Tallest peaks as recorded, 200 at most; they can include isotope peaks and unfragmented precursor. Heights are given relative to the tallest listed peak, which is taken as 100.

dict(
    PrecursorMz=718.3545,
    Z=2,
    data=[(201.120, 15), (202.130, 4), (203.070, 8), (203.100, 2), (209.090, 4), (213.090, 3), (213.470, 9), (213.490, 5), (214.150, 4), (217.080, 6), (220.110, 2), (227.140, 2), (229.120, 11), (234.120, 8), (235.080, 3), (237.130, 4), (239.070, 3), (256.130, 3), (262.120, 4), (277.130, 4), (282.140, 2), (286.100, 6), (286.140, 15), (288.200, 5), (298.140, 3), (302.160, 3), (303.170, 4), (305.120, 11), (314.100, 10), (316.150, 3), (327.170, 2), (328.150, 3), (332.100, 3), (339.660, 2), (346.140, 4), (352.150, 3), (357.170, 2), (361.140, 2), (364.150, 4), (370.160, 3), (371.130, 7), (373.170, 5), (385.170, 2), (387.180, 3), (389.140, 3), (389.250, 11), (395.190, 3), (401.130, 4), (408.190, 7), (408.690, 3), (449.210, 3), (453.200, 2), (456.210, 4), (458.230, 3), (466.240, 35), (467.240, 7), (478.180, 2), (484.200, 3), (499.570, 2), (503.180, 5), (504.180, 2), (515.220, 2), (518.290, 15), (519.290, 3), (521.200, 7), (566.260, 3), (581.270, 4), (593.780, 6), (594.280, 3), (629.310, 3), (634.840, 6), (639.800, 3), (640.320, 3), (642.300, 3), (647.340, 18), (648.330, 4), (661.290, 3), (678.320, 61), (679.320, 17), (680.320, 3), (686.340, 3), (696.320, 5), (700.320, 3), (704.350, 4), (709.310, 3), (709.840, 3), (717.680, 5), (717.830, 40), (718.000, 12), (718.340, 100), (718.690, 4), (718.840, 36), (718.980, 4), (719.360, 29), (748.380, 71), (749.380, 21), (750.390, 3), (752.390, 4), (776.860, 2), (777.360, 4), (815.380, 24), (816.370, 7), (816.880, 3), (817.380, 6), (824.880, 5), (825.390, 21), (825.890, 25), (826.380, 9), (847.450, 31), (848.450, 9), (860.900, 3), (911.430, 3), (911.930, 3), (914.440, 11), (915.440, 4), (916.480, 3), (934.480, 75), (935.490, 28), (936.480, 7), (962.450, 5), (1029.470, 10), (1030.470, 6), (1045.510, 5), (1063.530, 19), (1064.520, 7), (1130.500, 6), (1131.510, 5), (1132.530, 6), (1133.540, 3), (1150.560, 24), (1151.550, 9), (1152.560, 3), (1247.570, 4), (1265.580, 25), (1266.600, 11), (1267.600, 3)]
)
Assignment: GLN(deam)SESVTEETLR, probability 90%
Modifications: deamidation on N3
Precursor error: +7.4 ppm
Share of listed intensity explained: 32%
Backbone bonds with an ion: 10 of 12
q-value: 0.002
Protein: Carbamoyl-phosphate synthase [ammonia], mitochondrial (Cps1, P07756)
Species: Rattus norvegicus
Order not shown by the fragments: G1-L2, L12-R13
Matched peaks:
* 288.200 = y2
* 389.250 = y3
* 518.290 = y4
* 647.340 = y5
* 748.380 = y6
* 847.450 = y7
* 934.480 = y8
* 1063.530 = y9
* 1150.560 = y10
* 1265.580 = y11
* 286.140 = b3
* 373.170 = b4
* 916.480 = y8-H2O
* 1045.510 = y9-H2O
* 1132.530 = y10-H2O
* 1247.570 = y11-H2O
* 484.200 = b5-H2O
* 709.840 = precursor-NH3²⁺
* 298.140 = int. LN(deam)S-H2O
* 316.150 = int. LN(deam)S
* 519.290 = y4+i
* 749.380 = y6+i
* 750.390 = y6+2i
* 848.450 = y7+i
* 935.490 = y8+i
* 1133.540 = y10-H2O+i

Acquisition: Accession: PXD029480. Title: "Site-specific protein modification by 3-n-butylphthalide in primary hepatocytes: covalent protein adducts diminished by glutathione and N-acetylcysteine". Species sampled: Rattus norvegicus. The protein sample was treated with trypsin for digestion. The experiment used Q Exactive HF-X as its mass spectrometer.